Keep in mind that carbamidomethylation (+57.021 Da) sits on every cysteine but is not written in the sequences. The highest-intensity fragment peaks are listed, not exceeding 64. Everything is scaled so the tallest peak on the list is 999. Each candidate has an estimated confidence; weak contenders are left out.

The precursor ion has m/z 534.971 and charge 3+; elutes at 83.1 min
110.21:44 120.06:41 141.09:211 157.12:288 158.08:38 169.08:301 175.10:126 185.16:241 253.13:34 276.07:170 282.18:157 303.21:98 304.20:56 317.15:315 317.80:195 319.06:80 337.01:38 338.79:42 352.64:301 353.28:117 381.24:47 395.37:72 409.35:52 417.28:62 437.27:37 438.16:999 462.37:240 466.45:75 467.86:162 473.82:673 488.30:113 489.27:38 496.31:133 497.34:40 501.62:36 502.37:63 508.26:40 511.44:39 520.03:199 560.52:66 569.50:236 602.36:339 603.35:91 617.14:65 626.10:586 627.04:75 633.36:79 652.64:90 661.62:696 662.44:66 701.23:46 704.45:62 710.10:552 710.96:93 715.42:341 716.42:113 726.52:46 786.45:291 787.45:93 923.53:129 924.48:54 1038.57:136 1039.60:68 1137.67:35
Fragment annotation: imm H = 110.21; a2 or y1-H2O = 157.12; y1 = 175.10; b2 = 185.16; b3 = 282.18; b4 = 353.28; b8++ = 409.35; y3 = 417.28; y8++ = 462.37; b5 = 466.45; y13+++ = 473.82; y4 = 488.30; y4 iso1 = 489.27; y9++ = 520.03; y10++ = 569.50; y5 = 602.36; y5 iso1 = 603.35; y11++ = 626.10; y12++ = 661.62; y13++ = 710.10; y6 = 715.42; y6 iso1 = 716.42; y7 = 786.45; y7 iso1 = 787.45; y8 = 923.53; y8 iso1 = 924.48; y9 = 1038.57; y9 iso1 = 1039.60; y10 = 1137.67
Leading candidate: LAPALVDHALNALER
P(correct): 99%
Competing matches: none close
Formula: C71H119N21O21 | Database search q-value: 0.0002 | From protein: Uroporphyrinogen decarboxylase (hemE, A0ABU5LRB1) | Neutral mass: 1601.891 Da | Order not shown by the fragments: L1-A2, L13-E14

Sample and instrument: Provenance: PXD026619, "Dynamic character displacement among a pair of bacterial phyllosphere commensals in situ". Organisms in this study: Rhizobium sp. Leaf68 and Sphingomonas sp. Leaf257. For digestion, trypsin was used. The measurements used Orbitrap Fusion as the mass spectrometer and HCD for fragmentation. Fragment tolerance: 0.5 m/z.